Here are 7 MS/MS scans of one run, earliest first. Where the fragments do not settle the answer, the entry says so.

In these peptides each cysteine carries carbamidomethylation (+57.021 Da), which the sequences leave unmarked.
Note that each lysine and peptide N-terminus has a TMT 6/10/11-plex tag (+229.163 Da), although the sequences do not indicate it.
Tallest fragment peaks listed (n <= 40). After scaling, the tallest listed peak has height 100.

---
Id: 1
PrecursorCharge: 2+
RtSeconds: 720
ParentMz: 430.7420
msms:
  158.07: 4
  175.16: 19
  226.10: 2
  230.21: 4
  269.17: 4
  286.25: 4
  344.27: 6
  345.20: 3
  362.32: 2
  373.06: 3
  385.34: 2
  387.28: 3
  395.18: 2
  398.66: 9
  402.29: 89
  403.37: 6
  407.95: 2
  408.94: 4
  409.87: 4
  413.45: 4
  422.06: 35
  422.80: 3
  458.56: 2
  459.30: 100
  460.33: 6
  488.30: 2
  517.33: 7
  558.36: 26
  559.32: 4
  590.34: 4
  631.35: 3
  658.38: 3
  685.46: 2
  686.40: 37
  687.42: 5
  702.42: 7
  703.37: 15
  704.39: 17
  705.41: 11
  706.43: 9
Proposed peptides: {"GGDGAVR": "60%"}
Ion assignments: y1-NH3 (158.07); y1 (175.16); b2 (344.27); y4-NH3 (385.34); y4 (402.29); y4 13C (403.37); p-H2O^2 (422.06); b3 (459.30); b3 13C (460.33); a4 (488.30); y5 (517.33); a6 (658.38); b6 (686.40); b6 13C (687.42)

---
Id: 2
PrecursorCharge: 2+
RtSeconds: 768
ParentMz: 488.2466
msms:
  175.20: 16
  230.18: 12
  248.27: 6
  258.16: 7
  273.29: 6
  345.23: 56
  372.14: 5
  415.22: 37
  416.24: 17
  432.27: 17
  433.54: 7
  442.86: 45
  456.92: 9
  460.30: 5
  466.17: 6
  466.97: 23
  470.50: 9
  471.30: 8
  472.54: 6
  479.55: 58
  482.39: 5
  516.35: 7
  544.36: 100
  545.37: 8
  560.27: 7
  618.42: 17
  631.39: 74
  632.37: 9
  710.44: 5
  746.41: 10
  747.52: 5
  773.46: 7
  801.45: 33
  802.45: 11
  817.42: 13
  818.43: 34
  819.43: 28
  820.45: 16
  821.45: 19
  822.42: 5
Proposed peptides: unassigned

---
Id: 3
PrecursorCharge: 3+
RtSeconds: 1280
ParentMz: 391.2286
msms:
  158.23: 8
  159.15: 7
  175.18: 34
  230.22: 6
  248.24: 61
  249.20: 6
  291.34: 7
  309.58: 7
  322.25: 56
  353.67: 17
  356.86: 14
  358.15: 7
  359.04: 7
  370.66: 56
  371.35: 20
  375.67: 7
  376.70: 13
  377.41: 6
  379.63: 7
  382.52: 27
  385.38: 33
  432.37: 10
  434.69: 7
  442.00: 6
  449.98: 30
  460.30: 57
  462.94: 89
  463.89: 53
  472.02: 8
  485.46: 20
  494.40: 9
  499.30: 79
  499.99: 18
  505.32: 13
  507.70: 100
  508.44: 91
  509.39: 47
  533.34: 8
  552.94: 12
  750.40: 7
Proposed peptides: {"SDIPAGARR": "30%"}
Ion assignments: y1-NH3 (158.23); y1 (175.18); y4^2 (230.22); y7^2 (370.66); b6-H2O^2 (376.70); p-H2O^3 (385.38); b2 (432.37); b8^2 (499.30)

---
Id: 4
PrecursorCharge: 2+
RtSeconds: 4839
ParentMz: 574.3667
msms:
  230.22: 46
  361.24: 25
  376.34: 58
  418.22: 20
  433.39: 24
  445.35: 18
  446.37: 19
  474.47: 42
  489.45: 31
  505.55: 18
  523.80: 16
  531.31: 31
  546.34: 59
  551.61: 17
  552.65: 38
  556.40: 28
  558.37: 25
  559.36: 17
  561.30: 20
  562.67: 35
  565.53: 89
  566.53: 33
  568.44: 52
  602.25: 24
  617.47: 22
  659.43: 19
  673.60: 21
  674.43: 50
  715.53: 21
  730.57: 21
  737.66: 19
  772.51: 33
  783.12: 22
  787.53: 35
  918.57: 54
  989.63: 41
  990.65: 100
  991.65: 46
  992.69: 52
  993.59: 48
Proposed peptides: {"MAVAAVK": "60%"}
Ion assignments: b1 (361.24); y1 (376.34); b3 (531.31); y3 (546.34); p-H2O^2 (565.53); b4 (602.25); y4 (617.47); b6 (772.51); y6 (787.53)

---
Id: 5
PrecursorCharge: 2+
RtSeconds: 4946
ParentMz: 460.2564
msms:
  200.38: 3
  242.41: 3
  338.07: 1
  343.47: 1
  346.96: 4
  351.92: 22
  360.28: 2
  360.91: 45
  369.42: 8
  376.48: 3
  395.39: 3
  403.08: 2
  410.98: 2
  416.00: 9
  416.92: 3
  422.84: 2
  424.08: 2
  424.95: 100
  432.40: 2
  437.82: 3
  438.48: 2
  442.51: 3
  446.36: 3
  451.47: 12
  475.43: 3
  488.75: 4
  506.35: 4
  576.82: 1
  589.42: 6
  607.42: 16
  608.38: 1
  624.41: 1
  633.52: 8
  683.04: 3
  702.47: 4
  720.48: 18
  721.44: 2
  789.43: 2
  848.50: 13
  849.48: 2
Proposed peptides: not identified

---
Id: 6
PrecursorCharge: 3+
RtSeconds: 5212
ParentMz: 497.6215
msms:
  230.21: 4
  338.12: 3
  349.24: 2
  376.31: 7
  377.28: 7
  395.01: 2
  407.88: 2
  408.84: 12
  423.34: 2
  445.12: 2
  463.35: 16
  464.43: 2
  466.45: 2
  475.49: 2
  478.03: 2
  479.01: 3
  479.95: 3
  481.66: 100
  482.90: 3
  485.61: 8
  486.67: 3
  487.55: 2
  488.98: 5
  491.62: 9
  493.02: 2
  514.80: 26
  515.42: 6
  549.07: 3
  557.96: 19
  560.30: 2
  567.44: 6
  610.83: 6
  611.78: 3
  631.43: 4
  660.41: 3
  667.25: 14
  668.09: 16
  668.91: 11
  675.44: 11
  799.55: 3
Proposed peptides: {"FPWRPDSK": "85%"}
Ion assignments: y1 (376.31); b4^2 (408.84); y2 (463.35); y2 13C (464.43); p-H2O^3 (491.62); b6^2 (514.80); y7^2 (557.96); b3 (660.41); y4 (675.44)

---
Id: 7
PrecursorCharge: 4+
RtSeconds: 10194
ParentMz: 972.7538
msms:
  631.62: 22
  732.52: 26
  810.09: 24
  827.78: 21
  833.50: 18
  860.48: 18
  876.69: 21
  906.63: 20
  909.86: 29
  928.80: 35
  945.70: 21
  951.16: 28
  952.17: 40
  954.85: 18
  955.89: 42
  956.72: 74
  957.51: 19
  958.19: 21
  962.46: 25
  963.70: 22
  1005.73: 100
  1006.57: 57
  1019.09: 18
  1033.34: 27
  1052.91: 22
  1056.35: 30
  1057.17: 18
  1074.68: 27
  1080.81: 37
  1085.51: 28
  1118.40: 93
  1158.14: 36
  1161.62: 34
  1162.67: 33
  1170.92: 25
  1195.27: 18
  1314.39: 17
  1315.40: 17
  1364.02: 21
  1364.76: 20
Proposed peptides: no reliable match

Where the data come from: Origin (species): Homo sapiens. Proteins were proteolysed with trypsin. Acquisition details: instrument Orbitrap Fusion Lumos, fragmentation CID. Fragment tolerance: 0.5 m/z.